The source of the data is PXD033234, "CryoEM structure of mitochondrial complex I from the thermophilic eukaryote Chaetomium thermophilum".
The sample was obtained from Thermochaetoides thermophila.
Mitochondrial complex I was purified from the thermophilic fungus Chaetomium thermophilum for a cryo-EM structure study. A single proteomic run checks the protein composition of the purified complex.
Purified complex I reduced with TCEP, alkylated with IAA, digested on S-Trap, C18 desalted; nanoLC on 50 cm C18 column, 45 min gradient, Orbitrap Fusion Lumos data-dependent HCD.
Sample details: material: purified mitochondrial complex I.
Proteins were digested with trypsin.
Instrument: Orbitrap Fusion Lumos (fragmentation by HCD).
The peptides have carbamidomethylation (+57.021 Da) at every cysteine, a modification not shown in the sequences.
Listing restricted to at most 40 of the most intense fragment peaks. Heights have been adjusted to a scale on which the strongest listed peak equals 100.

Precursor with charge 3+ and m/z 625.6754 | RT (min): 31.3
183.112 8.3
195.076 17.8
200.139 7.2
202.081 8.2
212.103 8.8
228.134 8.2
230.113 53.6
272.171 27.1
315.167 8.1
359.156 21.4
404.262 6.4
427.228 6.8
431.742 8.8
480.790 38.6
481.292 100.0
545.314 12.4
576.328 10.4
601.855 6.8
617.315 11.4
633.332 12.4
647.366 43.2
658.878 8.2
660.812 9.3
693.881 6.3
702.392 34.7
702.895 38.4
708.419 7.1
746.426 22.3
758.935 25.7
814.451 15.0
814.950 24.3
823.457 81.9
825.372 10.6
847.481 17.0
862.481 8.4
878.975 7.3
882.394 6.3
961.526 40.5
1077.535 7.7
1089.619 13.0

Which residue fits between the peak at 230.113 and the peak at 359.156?
The match is glutamate (E): gap 129.043, residue mass 129.043.

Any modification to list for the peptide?
Nope.

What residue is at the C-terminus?
Arginine, R.

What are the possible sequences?
TQEISNLKNTVACLKR
Confidence: 99%

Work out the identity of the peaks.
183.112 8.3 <?>
195.076 17.8 <?>
200.139 7.2 <y3-NH3^2>
202.081 8.2 <int SN>
212.103 8.8 <b2-H2O>
228.134 8.2 <int NL>
230.113 53.6 <b2>
272.171 27.1 <?>
315.167 8.1 <int ISN>
359.156 21.4 <b3>
404.262 6.4 <?>
427.228 6.8 <?>
431.742 8.8 <?>
480.790 38.6 <?>
481.292 100.0 <?>
545.314 12.4 <y9^2>
576.328 10.4 <y4>
601.855 6.8 <y10^2>
617.315 11.4 <?>
633.332 12.4 <?>
647.366 43.2 <y5>
658.878 8.2 <y11^2>
660.812 9.3 <?>
693.881 6.3 <y12-NH3^2>
702.392 34.7 <y12^2>
702.895 38.4 <y12^2 M+1>
708.419 7.1 <?>
746.426 22.3 <?>
758.935 25.7 <y13^2>
814.451 15.0 <y14-H2O^2>
814.950 24.3 <y14-NH3^2>
823.457 81.9 <y14^2>
825.372 10.6 <?>
847.481 17.0 <y7>
862.481 8.4 <?>
878.975 7.3 <y15-NH3^2>
882.394 6.3 <?>
961.526 40.5 <y8>
1077.535 7.7 <?>
1089.619 13.0 <y9>

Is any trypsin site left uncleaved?
2 (after K8 and K15).

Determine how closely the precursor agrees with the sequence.
Calculation gives m/z 625.6754, hence an error of 0.0 ppm.

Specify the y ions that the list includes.
y4, y5, y7, y8, y9, y10, y11, y12, y13 and y14.

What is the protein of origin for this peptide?
Uncharacterized protein (CTHT_0029880, G0S8H3, Chaetomium thermophilum), residues 54 to 69.